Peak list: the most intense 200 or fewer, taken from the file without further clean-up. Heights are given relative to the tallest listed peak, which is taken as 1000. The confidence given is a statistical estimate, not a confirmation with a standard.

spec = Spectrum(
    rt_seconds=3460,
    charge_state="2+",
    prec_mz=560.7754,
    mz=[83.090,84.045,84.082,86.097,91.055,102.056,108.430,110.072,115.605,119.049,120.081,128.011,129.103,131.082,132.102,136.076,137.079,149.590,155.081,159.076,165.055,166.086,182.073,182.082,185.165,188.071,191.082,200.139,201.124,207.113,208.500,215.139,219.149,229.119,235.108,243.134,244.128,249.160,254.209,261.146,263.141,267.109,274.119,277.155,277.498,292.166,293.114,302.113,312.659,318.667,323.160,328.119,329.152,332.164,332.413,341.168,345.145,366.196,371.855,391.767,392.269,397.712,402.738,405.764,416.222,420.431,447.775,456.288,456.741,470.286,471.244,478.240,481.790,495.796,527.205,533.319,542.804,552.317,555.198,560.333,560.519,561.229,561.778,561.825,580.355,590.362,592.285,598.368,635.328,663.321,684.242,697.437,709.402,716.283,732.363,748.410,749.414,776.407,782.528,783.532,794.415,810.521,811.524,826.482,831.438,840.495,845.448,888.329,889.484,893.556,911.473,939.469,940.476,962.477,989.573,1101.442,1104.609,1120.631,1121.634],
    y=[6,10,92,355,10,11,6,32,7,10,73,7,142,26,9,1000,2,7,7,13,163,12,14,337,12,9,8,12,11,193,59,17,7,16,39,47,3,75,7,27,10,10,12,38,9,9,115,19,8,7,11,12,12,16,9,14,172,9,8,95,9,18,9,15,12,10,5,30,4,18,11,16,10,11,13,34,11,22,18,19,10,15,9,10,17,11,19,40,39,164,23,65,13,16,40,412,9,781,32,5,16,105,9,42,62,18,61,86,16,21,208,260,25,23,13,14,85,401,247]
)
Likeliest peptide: SAYRNALYY [0.99]
Mods: none; Theoretical neutral mass: 1119.5349 Da; Mass error: +1.2 ppm; Matched intensity: 59%; Bond coverage: 6 of 8; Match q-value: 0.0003; Protein: Protein O-mannosyl-transferase TMTC2 (TMTC2, Q8N394); Protein's organism: Homo sapiens; Precursor neutral mass: 1119.536 Da
Labelled peaks: 86.10: imm L/I, 131.08: a2, 136.08: imm Y, 137.08: imm Y M+1, 159.08: b2, 182.08: y1, 207.11: int. AY-CO, 235.11: int. AY, 249.16: int. LY-CO, 277.16: int. LY, 323.16: b6-H2O++, 332.16: b6++, 345.15: y2, 478.24: b4, 592.29: b5, 635.33: a6, 663.32: b6, 748.41: a7, 749.41: a7 M+1, 776.41: b7, 911.47: a8, 939.47: b8, 940.48: b8 M+1, 962.48: y7

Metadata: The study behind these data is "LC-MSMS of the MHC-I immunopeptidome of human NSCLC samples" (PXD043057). Material from Homo sapiens was analysed. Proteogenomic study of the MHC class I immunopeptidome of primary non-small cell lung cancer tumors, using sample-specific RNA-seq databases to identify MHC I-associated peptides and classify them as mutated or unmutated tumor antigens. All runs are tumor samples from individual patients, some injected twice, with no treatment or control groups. Proteolytic digestion was not part of the sample preparation. Acquisition was done on orbitrap.